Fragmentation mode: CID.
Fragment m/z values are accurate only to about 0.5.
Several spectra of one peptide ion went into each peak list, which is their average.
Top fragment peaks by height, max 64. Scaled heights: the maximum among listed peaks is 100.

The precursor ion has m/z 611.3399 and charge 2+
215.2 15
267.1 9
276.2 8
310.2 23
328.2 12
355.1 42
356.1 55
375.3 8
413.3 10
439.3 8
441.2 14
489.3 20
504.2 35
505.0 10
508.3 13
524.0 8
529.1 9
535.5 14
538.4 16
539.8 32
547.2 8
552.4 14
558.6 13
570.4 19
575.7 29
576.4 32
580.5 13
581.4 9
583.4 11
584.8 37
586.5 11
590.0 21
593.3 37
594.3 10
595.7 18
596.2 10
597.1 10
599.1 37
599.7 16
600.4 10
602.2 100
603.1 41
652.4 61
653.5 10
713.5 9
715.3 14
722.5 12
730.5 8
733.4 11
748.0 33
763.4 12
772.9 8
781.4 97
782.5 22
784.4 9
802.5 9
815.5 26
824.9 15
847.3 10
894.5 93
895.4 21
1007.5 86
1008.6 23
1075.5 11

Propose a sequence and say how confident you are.
  ITILEYNVEK (very high)

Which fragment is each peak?
mz,ion
276.2,y2
375.3,y3
489.3,y4
652.4,y5
781.4,y6
894.5,y7
1007.5,y8
504.2,y8²⁺
215.2,b2
328.2,b3
441.2,b4
570.4,b5
733.4,b6
1075.5,b9
763.4,y6-H2O
310.2,b3-H2O
552.4,b5-H2O
413.3,a4
602.2,precursor-H2O²⁺
653.5,y5 isotope
782.5,y6 isotope
895.4,y7 isotope
1008.6,y8 isotope

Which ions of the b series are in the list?
b2, b3, b4, b5, b6 and b9.

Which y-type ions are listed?
y2, y3, y4, y5, y6, y7 and y8.

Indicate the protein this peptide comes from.
Pre-mRNA-splicing factor prp12 (prp12, Q9UTT2), residues 93 to 102.